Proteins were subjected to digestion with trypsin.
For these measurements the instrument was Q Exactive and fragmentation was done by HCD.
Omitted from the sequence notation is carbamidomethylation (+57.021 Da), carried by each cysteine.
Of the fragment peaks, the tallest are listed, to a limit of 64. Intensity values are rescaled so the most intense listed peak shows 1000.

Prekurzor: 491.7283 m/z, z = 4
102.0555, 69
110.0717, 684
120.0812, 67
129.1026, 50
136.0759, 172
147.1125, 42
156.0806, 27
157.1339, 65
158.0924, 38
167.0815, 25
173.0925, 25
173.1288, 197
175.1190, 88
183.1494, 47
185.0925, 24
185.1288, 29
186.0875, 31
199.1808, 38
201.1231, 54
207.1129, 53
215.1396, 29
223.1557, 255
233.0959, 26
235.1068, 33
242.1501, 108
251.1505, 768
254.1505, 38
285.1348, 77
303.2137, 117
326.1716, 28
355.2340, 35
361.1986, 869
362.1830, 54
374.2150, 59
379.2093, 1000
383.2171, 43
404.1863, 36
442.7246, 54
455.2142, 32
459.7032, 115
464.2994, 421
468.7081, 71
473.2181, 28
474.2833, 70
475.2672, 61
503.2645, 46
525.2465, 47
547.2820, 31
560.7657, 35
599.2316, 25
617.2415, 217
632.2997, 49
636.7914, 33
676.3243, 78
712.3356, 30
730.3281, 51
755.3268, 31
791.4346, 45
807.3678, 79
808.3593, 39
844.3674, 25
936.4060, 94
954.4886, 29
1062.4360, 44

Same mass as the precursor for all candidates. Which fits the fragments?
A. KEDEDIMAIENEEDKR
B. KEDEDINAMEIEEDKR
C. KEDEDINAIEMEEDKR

Final answer: C, KEDEDINAIEMEEDKR. Matched ions (b and y): 6 for A, 9 for B and 13 for C.

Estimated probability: 0.99
Fragment annotation:
b5: 617.2415
y2: 303.2137
y7-H2O++: 459.7032
y7: 936.4060
y1: 175.1190
y6: 807.3678
y5: 676.3243
y7++: 468.7081
immonium E: 102.0555
b6: 730.3281
y8++: 525.2465
y1-NH3: 158.0924
y6++: 404.1863
y9++: 560.7657
y4: 547.2820
b7: 844.3674
b5-H2O: 599.2316